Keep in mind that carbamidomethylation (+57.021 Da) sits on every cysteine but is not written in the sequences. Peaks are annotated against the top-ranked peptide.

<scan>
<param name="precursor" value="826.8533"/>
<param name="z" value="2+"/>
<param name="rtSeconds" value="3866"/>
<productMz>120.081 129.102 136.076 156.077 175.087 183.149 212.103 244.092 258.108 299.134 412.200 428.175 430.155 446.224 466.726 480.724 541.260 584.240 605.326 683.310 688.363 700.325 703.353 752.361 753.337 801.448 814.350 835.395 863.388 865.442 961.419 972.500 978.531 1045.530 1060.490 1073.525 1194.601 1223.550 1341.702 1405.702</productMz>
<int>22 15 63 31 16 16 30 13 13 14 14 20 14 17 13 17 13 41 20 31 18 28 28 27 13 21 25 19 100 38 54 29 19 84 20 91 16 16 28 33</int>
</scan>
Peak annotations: y1 +H 156.08 | y6 584.24 | y7 +V 683.31 | y8 +M 814.35 | y9 +F 961.42 | y10 +V 1060.49 | y11 +Y 1223.55 | b3 +GDA 244.09 | b5 +GE 430.16 | AGE internal 258.11 | imm. F 120.08 | imm. Y 136.08
What it could be:
#1 GDAGEYVFMVGDNAAH (confidence 99%)
Elemental formula: C71H101N19O25S | Calculated monoisotopic mass: 1651.6937 Da | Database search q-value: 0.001 | Source protein: Exo-1,4-beta glucosidase (PBR_0352, D8DY03) | Position in protein: 737-752 | Specificity: one end was not made by the enzyme | Order not shown by the fragments: G1-A3, G4-E5, G11-A15

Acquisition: Sample origin: Segatella baroniae B14. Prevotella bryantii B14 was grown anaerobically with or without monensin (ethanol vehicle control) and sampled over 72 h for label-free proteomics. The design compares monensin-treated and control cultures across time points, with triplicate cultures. Experimental condition: strain: B14; material: cells; medium: M2-B. Peptides were produced with trypsin as the protease. Spectra were acquired by HCD fragmentation; the instrument was Q Exactive HF.